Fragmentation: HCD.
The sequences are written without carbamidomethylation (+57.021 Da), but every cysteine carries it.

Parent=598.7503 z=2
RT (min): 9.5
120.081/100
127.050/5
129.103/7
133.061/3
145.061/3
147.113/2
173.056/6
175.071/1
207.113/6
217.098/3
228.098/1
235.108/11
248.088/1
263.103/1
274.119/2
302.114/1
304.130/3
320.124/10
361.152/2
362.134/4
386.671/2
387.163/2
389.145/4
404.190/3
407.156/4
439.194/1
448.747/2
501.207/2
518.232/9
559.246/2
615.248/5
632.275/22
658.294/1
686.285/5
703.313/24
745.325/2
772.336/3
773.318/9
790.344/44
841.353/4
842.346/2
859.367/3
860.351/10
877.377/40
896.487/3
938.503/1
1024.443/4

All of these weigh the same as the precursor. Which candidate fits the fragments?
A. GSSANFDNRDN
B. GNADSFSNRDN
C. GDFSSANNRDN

C, that is, GDFSSANNRDN. b and y ions with a match: 5 for A, 4 for B and 13 for C.

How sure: near certain
Fragment ions: y1 = 133.06, y2 = 248.09, y3 = 404.19, y4 = 518.23, y5 = 632.28, y6 = 703.31, y7 = 790.34, y8 = 877.38, y8(2+) = 439.19, y9 = 1024.44, b2 = 173.06, b3 = 320.12, b4 = 407.16, y3-NH3 = 387.16, y4-NH3 = 501.21, y5-NH3 = 615.25, y6-NH3 = 686.29, y7-H2O = 772.34, y7-NH3 = 773.32, y7-H2O(2+) = 386.67, y8-H2O = 859.37, y8-NH3 = 860.35, b3-H2O = 302.11, b4-H2O = 389.15, a2 = 145.06, SS internal = 175.07, FS-CO internal = 207.11, FS-H2O internal = 217.10, FS internal = 235.11, DF internal = 263.10, F immonium = 120.08